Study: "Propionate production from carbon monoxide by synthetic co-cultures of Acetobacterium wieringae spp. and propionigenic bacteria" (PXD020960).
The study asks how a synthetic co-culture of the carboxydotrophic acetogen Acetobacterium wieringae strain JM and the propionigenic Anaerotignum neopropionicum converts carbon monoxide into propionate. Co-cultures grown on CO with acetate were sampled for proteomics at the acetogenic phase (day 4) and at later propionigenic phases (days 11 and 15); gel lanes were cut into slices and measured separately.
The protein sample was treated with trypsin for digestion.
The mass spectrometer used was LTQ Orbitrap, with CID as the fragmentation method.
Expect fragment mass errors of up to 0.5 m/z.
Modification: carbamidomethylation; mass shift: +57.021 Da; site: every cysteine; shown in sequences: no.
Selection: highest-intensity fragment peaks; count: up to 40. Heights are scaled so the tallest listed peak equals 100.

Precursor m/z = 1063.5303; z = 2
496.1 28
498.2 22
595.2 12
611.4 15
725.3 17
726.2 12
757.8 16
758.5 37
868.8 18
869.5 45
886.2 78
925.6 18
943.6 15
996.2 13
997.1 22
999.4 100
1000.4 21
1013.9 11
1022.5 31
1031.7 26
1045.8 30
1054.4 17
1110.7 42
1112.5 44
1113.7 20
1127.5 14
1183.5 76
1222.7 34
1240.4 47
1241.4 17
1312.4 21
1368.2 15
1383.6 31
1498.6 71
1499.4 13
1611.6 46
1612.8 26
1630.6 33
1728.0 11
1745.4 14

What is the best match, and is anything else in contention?
QDTGIIDAEALIQYVDSM(+15.99)K (prob. 0.90)

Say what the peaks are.
y4 at 496.1; b5-NH3 at 498.2; y5 at 595.2; b6-NH3 at 611.4; b7-H2O at 725.3; y6 at 758.5; y7 at 886.2; b10-H2O at 996.2; y8 at 999.4; y8+i at 1000.4; precursor-H2O^2 at 1054.4; y9 at 1112.5; b11 at 1127.5; y10 at 1183.5; b12-H2O at 1222.7; b12 at 1240.4; b12+i at 1241.4; y11 at 1312.4; y12 at 1383.6; y13 at 1498.6; y13+i at 1499.4; y14 at 1611.6; y14+i at 1612.8; b15 at 1630.6

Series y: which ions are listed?
y4, y5, y6, y7, y8, y9, y10, y11, y12, y13 and y14.